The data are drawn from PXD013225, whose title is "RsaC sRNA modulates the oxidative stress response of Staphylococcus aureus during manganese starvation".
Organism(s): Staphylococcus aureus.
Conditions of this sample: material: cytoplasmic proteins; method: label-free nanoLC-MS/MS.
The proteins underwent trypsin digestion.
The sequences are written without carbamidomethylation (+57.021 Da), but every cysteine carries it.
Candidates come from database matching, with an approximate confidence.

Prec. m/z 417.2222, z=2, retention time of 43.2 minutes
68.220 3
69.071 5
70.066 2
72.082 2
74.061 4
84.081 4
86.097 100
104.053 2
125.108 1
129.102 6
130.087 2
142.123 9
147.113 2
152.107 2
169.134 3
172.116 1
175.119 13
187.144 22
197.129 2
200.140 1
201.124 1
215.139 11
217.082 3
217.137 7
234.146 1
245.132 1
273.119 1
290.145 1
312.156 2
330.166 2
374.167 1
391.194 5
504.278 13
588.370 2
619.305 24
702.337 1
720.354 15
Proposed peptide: ITDLTDR [confident, 99%]
Molecular formula: C34H60N10O14 | Monoisotopic mass: 832.4290 Da | Matched intensity: 79% | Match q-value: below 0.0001 | Protein: Beta-ketoacyl-[acyl-carrier-protein] synthase III (fabH, P68795) | Location: 145-151 | Neutral mass: 832.430 Da | Order not fixed by the main ion series: none
Matched peaks: T immonium at 74.061, L/I immonium at 86.097, y1 at 175.119, a2 at 187.144, b2-H2O at 197.129, b2 at 215.139, internal TD at 217.082, y2-NH3 at 273.119, y2 at 290.145, b3-H2O at 312.156, b3 at 330.166, y3-NH3 at 374.167, y3 at 391.194, y4 at 504.278, y5 at 619.305, y6-H2O at 702.337, y6 at 720.354